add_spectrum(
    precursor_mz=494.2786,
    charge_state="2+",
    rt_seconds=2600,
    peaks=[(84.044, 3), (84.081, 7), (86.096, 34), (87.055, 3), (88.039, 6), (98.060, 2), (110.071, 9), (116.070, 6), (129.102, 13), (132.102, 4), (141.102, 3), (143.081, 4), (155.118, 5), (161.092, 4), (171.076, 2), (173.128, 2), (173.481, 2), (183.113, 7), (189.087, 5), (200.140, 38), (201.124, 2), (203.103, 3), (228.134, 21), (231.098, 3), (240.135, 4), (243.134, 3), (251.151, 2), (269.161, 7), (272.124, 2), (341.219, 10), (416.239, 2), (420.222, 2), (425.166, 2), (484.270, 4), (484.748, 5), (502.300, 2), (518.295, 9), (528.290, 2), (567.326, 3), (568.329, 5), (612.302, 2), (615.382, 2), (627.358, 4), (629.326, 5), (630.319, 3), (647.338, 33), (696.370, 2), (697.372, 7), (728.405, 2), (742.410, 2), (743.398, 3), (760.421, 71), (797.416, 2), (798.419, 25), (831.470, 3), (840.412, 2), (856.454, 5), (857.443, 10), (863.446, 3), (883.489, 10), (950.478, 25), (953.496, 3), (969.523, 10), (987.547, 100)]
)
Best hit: QVLERTEL [uncertain]; or NLIEKGSNL [outside chance]
Neutral mass: 986.543 Da
Fragment annotation (first sequence):
imm(E-H2O) 84.044
imm(L/I) 86.096
y1 132.102
a2 200.140
TE-CO internal 203.103
b2 228.134
TE internal 231.098
y2-H2O 243.134
b3 341.219
y4 518.295
y5-H2O 629.326
y5 647.338
y6-H2O 742.410
y6-NH3 743.398
y6 760.421
b7 856.454
p 987.547

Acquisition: Material from Homo sapiens was analysed. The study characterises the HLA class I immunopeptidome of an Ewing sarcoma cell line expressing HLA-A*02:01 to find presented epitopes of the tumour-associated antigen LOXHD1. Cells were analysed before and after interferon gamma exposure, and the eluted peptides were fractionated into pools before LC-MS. Experimental condition: run type: fraction series; strain: SK-N-MC expressing HLA-A*02:01; material: cells; health: Ewing sarcoma; treatment: untreated; extract: HLA class I peptides (bb7.2 immunoprecipitation); fraction: 6. Was there a digestion step? No, the peptides were measured without protease treatment. Instrument of acquisition: Orbitrap Fusion.